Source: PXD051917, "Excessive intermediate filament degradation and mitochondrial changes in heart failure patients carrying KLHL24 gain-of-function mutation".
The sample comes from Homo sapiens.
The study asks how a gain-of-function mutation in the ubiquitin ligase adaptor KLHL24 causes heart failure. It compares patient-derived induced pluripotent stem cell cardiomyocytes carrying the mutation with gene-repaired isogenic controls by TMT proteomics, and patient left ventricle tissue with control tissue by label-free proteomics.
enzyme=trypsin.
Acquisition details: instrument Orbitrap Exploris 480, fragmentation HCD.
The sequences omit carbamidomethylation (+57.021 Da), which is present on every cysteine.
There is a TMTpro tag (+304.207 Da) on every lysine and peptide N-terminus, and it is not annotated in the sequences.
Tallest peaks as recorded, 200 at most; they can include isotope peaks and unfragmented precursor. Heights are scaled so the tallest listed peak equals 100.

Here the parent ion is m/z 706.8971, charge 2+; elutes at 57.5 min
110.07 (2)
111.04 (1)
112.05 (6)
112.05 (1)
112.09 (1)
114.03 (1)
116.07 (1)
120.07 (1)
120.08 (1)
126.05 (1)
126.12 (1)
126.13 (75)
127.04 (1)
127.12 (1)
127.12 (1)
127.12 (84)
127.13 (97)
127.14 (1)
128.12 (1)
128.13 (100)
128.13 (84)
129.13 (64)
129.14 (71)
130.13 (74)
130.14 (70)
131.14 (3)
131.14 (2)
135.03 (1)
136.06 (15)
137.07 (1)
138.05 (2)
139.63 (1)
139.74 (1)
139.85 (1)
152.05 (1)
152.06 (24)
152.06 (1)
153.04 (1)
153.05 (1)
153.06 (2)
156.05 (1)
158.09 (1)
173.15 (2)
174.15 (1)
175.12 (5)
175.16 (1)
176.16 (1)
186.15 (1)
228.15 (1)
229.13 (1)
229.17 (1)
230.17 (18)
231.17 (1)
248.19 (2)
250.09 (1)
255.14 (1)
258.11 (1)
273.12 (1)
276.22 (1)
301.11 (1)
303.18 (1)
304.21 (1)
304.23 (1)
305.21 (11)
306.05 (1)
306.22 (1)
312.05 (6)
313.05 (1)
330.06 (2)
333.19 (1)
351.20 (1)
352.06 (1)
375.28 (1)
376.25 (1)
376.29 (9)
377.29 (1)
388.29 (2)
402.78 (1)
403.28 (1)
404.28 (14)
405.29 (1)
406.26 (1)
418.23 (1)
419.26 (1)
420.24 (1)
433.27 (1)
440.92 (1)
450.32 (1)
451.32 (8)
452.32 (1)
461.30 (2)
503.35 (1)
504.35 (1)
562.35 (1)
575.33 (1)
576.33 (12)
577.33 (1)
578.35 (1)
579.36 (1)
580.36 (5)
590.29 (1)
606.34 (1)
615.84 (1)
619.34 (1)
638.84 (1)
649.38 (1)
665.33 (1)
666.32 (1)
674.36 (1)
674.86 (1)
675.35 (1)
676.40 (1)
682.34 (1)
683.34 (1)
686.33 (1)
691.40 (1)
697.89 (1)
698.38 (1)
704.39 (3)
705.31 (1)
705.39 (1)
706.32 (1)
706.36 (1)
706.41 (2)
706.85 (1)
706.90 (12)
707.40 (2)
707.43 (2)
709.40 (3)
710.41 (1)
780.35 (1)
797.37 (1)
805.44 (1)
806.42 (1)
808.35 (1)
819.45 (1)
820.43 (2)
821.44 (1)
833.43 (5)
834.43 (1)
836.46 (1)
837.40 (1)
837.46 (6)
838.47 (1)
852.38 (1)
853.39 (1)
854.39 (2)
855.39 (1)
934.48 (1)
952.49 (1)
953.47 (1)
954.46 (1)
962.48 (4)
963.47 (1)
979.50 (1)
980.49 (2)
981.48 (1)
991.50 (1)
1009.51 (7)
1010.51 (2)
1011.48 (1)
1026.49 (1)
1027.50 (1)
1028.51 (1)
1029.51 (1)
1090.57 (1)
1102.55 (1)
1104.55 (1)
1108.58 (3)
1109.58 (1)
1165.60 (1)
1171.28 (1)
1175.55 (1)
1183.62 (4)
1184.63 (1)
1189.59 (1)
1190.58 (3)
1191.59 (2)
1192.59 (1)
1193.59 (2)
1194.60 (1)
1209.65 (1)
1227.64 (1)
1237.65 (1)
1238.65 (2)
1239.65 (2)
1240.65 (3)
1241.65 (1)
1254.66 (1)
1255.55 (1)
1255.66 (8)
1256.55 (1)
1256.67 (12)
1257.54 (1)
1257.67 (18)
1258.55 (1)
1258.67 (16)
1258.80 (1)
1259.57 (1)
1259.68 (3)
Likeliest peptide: VGDQEEK
Certainty: 99%
PTMs: only the fixed ones
Formula: C48[13C]14H103N11[15N]4O21
Mass error: -0.5 ppm
Explained intensity: 77%
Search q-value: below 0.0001
From protein: Protein arginine N-methyltransferase 6 (PRMT6, Q96LA8)
Taxon: Homo sapiens
Neutral mass: 1411.780 Da
Stretches of unproven order: none
What each peak is: 451.32 -> y1 +K | 580.36 -> y2 +E | 709.40 -> y3 +E | 837.46 -> y4 +Q | 952.49 -> y5 +D | 1009.51 -> y6 +G | 404.28 -> b1 +V | 461.30 -> b2 +G | 576.33 -> b3 +D | 704.39 -> b4 +Q | 833.43 -> b5 +E | 962.48 -> b6 +E | 562.35 -> y2-H2O | 691.40 -> y3-H2O | 819.45 -> y4-H2O | 820.43 -> y4-NH3 | 934.48 -> y5-H2O | 991.50 -> y6-H2O | 376.29 -> a1 | 676.40 -> a4 | 805.44 -> a5 | 697.89 -> precursor-H2O 2+ | 698.38 -> precursor-NH3 2+ | 706.90 -> precursor 2+ | 301.11 -> internal GDQ | 305.21 -> cleaved tag | 126.12 -> reporter ion | 126.13 -> reporter ion | 127.12 -> reporter ion | 127.12 -> reporter ion | 127.13 -> reporter ion | 127.14 -> reporter ion | 128.13 -> reporter ion | 128.13 -> reporter ion | 129.13 -> reporter ion | 129.14 -> reporter ion | 130.13 -> reporter ion | 130.14 -> reporter ion | 131.14 -> reporter ion | 131.14 -> reporter ion | 306.22 -> cleaved tag M+1 | 377.29 -> a1 M+1 | 405.29 -> b1 M+1 | 452.32 -> y1 M+1 | 577.33 -> b3 M+1 | 705.39 -> b4 M+1 | 707.40 -> precursor 2+ M+1 | 710.41 -> y3 M+1 | 821.44 -> y4-NH3 M+1 | 834.43 -> b5 M+1 | 838.47 -> y4 M+1 | 963.47 -> b6 M+1 | 1010.51 -> y6 M+1